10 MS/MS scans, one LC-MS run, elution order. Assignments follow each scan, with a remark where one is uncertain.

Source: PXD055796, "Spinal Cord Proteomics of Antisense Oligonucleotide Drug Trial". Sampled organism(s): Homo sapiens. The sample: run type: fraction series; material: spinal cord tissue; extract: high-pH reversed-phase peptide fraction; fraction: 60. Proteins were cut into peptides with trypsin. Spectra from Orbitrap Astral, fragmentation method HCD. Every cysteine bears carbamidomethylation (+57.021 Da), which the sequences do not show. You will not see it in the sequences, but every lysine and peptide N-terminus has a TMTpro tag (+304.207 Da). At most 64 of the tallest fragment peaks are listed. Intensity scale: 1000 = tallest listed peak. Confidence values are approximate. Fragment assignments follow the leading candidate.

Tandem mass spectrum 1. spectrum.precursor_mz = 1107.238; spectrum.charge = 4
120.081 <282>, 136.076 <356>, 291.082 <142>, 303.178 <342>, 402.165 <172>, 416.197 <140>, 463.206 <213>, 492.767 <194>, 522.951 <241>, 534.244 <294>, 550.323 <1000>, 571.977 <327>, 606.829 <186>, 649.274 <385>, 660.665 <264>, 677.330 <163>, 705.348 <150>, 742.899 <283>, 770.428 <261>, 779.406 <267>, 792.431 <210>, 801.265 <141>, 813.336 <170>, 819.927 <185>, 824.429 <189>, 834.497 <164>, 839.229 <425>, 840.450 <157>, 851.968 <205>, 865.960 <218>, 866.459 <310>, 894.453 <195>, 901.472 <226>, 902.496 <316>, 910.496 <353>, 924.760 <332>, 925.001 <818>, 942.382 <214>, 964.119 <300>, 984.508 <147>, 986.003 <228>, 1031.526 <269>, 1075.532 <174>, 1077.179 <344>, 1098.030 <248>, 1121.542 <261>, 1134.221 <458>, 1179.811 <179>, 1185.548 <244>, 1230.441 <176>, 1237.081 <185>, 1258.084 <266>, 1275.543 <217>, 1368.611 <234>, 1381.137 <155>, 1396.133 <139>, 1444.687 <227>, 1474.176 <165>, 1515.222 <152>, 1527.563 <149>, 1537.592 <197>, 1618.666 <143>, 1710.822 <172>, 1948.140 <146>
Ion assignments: 303.178 [y2 +QR]; 463.206 [y3 +C]; 534.244 [y4 +A]; 649.274 [y5 +D]; 1230.441 [y9]; 550.323 [b4++]; 866.459 [b10++]; 1444.687 [b19++]; 901.472 [b11-NH3++]; 1031.526 [b13-H2O++]; 1515.222 [b21-NH3++]; 120.081 [Imm-F]; 136.076 [Imm-Y]
Assignment: CTTKPSEATFSCTCEEQYVGTFCEEYDACQR as its M+3 isotope 90%

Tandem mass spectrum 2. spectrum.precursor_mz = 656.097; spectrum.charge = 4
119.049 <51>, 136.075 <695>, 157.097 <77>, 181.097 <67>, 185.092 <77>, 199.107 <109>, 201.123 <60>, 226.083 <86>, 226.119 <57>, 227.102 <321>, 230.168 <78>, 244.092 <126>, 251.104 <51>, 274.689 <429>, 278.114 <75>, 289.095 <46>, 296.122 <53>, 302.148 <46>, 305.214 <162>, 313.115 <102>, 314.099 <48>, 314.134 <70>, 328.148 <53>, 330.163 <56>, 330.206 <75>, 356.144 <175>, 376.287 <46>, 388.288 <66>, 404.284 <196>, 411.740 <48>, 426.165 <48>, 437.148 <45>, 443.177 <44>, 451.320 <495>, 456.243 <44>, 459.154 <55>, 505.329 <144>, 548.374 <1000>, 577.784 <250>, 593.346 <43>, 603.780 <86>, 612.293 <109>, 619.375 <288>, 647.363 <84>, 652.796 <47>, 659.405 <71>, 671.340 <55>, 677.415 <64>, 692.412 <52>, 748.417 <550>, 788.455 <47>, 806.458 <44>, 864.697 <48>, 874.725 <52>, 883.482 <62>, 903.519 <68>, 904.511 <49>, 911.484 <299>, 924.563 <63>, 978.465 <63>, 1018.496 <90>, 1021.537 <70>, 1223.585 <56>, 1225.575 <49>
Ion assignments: 451.320 [y1 +K]; 548.374 [y2 +P]; 274.689 [y2++]; 677.415 [y3 +E]; 806.458 [y4 +E]; 903.519 [y5 +P]; 404.284 [b1 +V]; 505.329 [b2 +T]; 619.375 [b3 +N]; 748.417 [b4 +E]; 911.484 [b5 +Y]; 659.405 [y3-H2O]; 330.206 [y3-H2O++]; 788.455 [y4-H2O]; 1223.585 [b8-H2O]; 376.287 [a1]; 883.482 [a5]; 157.097 [int SP-CO]; 185.092 [int SP]; 199.107 [int PE-CO]; 201.123 [int SL]; 226.083 [int NE-H2O]; 227.102 [int PE]; 244.092 [int NE]; 251.104 [int YS]; 278.114 [int YN]; 296.122 [int SPE-H2O]; 314.134 [int SPE]; 356.144 [int PEE]; 443.177 [int SPEE]; 136.075 [Imm-Y]; 305.214 [intact tag]
Assignment: VTNEYNESLLYSPEEPK as its M+1 isotope 99%

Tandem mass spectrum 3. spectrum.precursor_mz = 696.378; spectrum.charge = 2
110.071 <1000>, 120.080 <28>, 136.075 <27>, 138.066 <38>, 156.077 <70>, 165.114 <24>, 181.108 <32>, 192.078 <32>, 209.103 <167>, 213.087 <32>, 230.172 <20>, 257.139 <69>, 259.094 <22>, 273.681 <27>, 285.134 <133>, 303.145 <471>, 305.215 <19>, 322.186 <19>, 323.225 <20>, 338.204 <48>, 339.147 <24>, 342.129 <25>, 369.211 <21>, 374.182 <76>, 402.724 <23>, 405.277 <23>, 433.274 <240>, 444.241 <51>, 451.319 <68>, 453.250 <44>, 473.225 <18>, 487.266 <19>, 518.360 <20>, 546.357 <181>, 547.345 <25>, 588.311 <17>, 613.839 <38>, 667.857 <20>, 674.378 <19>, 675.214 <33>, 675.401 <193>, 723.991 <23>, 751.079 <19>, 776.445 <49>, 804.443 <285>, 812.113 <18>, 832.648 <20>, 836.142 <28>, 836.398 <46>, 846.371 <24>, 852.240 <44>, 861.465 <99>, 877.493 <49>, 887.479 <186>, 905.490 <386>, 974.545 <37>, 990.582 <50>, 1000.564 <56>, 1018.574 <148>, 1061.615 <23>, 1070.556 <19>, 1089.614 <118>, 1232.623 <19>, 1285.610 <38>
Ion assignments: 303.145 [y2 +HF]; 374.182 [y3 +A]; 487.266 [y4 +L]; 588.311 [y5 +T]; 433.274 [b1 +Q]; 546.357 [b2 +I]; 675.401 [b3 +E]; 804.443 [b4 +E]; 905.490 [b5 +T]; 1018.574 [b6 +L]; 1089.614 [b7 +A]; 613.839 [b8++ +H]; 285.134 [y2-H2O]; 887.479 [b5-H2O]; 1000.564 [b6-H2O]; 405.277 [a1]; 518.360 [a2]; 776.445 [a4]; 877.493 [a5]; 990.582 [a6]; 1061.615 [a7]; 181.108 [int AH-CO]; 209.103 [int AH]; 259.094 [int EE]; 322.186 [int LAH]; 473.225 [int IEET]; 110.071 [Imm-H]; 120.080 [Imm-F]; 305.215 [intact tag]
Assignment: QIEETLAHF 99%

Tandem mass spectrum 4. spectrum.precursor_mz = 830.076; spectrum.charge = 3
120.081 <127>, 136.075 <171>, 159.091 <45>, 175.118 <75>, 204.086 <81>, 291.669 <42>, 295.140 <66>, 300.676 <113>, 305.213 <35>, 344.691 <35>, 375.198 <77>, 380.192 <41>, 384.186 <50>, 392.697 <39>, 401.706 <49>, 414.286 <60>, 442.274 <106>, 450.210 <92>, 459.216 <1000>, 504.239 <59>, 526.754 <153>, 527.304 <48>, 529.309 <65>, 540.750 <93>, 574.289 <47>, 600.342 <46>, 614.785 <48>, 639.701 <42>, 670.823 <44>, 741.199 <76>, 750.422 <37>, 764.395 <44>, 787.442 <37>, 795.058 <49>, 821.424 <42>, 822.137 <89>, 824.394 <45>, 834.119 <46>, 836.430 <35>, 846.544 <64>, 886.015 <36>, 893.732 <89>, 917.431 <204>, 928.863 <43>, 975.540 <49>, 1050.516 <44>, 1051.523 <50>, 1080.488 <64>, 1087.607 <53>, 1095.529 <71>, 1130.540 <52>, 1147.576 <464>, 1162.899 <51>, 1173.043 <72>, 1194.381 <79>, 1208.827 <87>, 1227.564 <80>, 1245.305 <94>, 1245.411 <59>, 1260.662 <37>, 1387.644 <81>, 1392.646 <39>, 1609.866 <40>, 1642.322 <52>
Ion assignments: 175.118 [y1 +R]; 375.198 [y3 +AE]; 504.239 [y4 +E]; 764.395 [y6 +FL]; 1050.516 [y9 +SQA]; 1147.576 [y10 +P]; 574.289 [y10++]; 1260.662 [y11 +I]; 442.274 [b1 +H]; 529.309 [b2 +S]; 600.342 [b3 +A]; 300.676 [b3++]; 401.706 [b5++ +SD]; 917.431 [b6 +D]; 459.216 [b6++]; 1080.488 [b7 +Y]; 540.750 [b7++]; 1227.564 [b8 +F]; 670.823 [b9++ +I]; 1130.540 [y10-NH3]; 291.669 [b3-H2O++]; 392.697 [b5-H2O++]; 450.210 [b6-H2O++]; 414.286 [a1]; 384.186 [int PSQA]; 120.081 [Imm-F]; 136.075 [Imm-Y]; 305.213 [intact tag]; 1051.523 [y9 isotope]
Assignment: HSASDDYFIPSQAFLEAER as its M+1 isotope 99%

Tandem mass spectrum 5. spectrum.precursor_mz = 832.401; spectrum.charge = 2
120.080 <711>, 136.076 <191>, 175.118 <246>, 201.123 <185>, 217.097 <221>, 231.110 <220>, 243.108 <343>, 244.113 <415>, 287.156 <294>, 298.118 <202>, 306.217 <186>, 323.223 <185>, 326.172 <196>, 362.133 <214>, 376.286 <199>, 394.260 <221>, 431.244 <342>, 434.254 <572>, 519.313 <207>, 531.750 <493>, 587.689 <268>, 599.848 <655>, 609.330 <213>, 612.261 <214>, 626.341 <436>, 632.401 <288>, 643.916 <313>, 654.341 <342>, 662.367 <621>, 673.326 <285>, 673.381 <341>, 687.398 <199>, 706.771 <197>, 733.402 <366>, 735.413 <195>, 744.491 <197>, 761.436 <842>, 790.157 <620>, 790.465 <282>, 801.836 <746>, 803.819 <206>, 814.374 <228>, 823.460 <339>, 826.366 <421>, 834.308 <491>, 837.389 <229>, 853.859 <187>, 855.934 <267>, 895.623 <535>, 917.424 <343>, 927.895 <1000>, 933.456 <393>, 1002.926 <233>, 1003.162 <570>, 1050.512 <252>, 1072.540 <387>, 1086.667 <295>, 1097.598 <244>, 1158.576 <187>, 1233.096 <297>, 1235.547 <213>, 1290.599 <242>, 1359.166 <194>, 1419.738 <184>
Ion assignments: 434.254 [b1 +E]; 654.341 [b3 +GY]; 814.374 [b4 +C]; 1290.599 [b8]; 243.108 [y2-H2O]; 626.341 [a3]; 120.080 [Imm-F]; 136.076 [Imm-Y]
Assignment: EGYCFTEVLQN 35%

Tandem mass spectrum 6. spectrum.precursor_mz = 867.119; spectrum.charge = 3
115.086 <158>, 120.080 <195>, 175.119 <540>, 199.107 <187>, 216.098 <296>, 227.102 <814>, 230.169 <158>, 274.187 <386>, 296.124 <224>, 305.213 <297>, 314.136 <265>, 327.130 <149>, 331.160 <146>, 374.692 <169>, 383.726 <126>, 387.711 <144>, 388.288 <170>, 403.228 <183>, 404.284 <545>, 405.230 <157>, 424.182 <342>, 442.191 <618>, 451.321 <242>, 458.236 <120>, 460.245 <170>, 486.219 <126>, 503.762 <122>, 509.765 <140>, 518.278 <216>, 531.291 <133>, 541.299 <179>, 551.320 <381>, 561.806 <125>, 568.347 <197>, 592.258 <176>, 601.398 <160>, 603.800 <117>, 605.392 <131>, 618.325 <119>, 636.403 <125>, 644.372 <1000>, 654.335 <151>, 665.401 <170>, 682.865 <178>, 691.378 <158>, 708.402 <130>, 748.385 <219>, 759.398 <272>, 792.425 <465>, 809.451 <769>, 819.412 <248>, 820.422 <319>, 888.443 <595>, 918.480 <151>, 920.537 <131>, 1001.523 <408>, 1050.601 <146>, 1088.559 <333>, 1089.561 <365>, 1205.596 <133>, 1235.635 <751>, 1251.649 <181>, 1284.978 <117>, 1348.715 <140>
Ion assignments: 175.119 [y1 +R]; 274.187 [y2 +V]; 403.228 [y3 +E]; 531.291 [y4 +Q]; 644.372 [y5 +I]; 759.398 [y6 +D]; 888.443 [y7 +E]; 1001.523 [y8 +I]; 1088.559 [y9 +S]; 1235.635 [y10 +F]; 618.325 [y10++]; 1348.715 [y11 +L]; 404.284 [b1 +V]; 551.320 [b2 +M(ox)]; 1089.561 [b16-H2O++]; 296.124 [int PES-H2O]; 314.136 [int PES]; 486.219 [int EDIQ]; 120.080 [Imm-F]; 305.213 [intact tag]
Assignment: VM(ox)RTPESQ(deam)LFSIEDIQEVR as its M+1 isotope 85%

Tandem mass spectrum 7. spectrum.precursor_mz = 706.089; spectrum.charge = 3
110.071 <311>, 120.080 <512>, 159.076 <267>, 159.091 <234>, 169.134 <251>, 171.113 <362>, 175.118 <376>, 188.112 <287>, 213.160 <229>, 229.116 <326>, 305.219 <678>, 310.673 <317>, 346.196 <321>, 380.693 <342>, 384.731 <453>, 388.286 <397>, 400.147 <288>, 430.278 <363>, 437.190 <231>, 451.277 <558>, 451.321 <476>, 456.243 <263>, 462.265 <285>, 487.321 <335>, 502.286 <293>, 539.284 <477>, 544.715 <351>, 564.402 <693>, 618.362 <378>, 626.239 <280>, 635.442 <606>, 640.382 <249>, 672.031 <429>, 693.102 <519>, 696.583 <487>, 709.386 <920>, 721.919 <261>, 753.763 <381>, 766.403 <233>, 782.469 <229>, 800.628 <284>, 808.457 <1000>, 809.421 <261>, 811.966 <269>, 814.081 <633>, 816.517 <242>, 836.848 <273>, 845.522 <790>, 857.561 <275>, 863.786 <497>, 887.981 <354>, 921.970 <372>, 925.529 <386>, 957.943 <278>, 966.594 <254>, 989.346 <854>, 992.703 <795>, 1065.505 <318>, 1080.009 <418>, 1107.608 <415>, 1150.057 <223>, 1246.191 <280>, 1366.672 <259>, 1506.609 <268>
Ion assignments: 451.321 [y1 +K]; 564.402 [y2 +L]; 635.442 [y3 +A]; 709.386 [b4]; 808.457 [b5 +V]; 487.321 [b2-CH4SO]; 120.080 [Imm-F]
Assignment: M(ox)VSAVLQFGNIALK as its M+1 isotope 70%

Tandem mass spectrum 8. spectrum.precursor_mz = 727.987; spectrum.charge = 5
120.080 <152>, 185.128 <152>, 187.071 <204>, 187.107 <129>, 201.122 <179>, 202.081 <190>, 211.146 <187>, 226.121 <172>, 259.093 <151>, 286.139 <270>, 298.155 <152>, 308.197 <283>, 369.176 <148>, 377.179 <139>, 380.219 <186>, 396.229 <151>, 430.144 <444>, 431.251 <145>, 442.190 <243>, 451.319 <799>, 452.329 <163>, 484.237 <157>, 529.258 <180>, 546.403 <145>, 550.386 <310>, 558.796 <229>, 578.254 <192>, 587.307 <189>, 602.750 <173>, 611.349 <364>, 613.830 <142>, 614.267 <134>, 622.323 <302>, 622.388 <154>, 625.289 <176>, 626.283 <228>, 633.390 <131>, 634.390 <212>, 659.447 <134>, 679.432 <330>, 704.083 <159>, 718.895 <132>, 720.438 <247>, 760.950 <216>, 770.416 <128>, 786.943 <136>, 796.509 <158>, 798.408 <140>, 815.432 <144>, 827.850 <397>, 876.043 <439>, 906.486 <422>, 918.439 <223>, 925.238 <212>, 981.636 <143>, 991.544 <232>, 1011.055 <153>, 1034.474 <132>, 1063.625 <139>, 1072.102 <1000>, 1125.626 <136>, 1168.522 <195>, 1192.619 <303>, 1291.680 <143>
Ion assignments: 451.319 [y1 +K]; 550.386 [y2 +V]; 679.432 [y3 +E]; 633.390 [b3 +LSQ]; 906.486 [b6 +SGE]; 634.390 [b3 isotope]
Assignment: LSQSGEVGEPAGTDPGLDDLDVALSNLEVK as its M+2 isotope 60%

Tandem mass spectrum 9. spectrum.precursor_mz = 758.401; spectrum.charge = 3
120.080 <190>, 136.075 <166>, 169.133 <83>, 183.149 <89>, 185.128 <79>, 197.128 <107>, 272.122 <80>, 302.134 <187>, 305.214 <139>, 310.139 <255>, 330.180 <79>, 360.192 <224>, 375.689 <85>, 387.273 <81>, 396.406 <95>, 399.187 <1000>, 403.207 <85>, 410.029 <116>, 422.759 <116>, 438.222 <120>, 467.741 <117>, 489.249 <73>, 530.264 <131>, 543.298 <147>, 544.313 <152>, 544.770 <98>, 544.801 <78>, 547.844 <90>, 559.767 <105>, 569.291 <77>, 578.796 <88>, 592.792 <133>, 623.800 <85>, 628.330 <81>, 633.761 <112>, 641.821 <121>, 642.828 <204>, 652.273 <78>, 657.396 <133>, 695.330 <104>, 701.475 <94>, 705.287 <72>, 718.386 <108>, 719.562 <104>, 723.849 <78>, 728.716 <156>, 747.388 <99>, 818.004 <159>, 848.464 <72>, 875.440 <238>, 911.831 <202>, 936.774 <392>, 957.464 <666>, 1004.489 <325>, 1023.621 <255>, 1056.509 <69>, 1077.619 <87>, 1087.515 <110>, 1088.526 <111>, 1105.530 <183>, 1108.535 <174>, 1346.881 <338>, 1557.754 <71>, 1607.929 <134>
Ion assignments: 302.134 [y3 +PDA]; 399.187 [y4 +P]; 747.388 [b4]; 875.440 [b6 +GA]; 1004.489 [b7 +E]; 1105.530 [b8 +T]; 1087.515 [b8-H2O]; 310.139 [int PPD]; 360.192 [int PVY]; 544.313 [int PVYLA]; 657.396 [int PVYLAL]; 136.075 [Imm-Y]; 305.214 [intact tag]; 1088.526 [b8-H2O isotope]
Assignment: SPEEGAETPVYLALLPPDA 90%

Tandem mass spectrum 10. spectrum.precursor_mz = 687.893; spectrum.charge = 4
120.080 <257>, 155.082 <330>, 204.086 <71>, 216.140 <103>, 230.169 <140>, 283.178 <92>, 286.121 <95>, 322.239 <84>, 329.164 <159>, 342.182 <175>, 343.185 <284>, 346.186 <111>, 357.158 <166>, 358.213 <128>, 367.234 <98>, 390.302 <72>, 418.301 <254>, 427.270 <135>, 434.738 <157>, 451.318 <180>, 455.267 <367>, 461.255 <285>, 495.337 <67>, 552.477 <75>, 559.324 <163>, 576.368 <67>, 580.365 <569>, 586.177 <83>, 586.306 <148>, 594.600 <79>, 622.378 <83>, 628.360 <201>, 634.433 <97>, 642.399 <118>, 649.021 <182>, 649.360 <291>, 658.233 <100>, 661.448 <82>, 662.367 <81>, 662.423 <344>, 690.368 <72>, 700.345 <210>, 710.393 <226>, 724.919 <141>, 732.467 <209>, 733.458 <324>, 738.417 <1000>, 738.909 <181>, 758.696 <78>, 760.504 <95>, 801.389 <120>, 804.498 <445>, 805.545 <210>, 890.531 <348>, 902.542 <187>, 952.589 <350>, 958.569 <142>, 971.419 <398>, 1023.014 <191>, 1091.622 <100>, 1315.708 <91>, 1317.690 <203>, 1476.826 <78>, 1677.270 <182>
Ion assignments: 451.318 [y1 +K]; 580.365 [y2 +E]; 890.531 [y5 +NT(-h2o)L]; 738.417 [y10++]; 418.301 [b1 +I]; 662.423 [b3 +LM]; 733.458 [b4 +A]; 804.498 [b5 +A]; 958.569 [b7 +PG]; 559.324 [y7-NH3++]; 390.302 [a1]; 634.433 [a3]; 286.121 [int PGM]; 342.182 [int PPF]; 357.158 [int APGM]; 358.213 [int PFI]; 455.267 [int IPPF]; 586.306 [int PPFIM]; 700.345 [int PPFIMN]; 120.080 [Imm-F]
Assignment: ILMAAPGMAIPPFIMNT(-h2o)LEK 35%